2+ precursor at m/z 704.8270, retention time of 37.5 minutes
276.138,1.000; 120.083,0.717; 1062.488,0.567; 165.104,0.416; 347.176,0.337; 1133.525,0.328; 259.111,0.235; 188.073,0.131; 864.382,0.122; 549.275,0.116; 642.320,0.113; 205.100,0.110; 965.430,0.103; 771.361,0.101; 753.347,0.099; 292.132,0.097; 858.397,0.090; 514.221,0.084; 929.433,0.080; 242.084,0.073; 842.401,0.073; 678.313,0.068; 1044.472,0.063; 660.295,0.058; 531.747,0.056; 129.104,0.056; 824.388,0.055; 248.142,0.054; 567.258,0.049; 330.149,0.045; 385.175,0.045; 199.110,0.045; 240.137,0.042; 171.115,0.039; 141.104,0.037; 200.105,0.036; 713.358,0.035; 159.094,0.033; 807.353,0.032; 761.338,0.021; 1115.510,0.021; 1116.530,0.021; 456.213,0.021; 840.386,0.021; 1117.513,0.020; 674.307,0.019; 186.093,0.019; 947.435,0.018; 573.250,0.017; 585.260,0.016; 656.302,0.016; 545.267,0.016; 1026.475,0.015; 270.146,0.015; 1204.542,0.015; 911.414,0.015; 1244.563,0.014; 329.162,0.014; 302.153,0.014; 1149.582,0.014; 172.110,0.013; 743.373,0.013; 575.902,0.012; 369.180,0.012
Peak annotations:
* 205.100 = y1
* 292.132 = y2
* 549.275 = y4
* 678.313 = y5
* 807.353 = y6
* 864.382 = y7
* 965.430 = y8
* 1062.488 = y9
* 531.747 = y9(2+)
* 1133.525 = y10
* 567.258 = y10(2+)
* 276.138 = b2
* 347.176 = b3
* 545.267 = b5
* 1117.513 = b10
* 1204.542 = b11
* 660.295 = y5-18
* 947.435 = y8-18
* 1044.472 = y9-18
* 1115.510 = y10-18
* 1244.563 = y11-17
* 259.111 = b2-17
* 329.162 = b3-18
* 330.149 = b3-17
* 585.260 = b6-17
* 248.142 = a2
* 171.115 = internal PT-28
* 172.110 = internal QA-28
* 199.110 = internal PT
* 200.105 = internal QA
* 270.146 = internal APT
* 385.175 = internal PTGE
* 514.221 = internal PTGEE
* 642.320 = internal PTGEEK
* 120.083 = imm F
* 159.094 = imm W
Best candidate: FQAPTGEEKESW
Assignment confidence: 99%
Other candidates: nothing close
Mods: none
Theoretical neutral mass: 1407.6307 Da
Explained intensity: 75%
From protein: Pleckstrin homology domain-containing family O member 2 (PLEKHO2, Q8TD55)
Residues: 99-110
Neutral mass: 1407.639 Da

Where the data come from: Taxonomy: Homo sapiens. The method of fragmentation was HCD.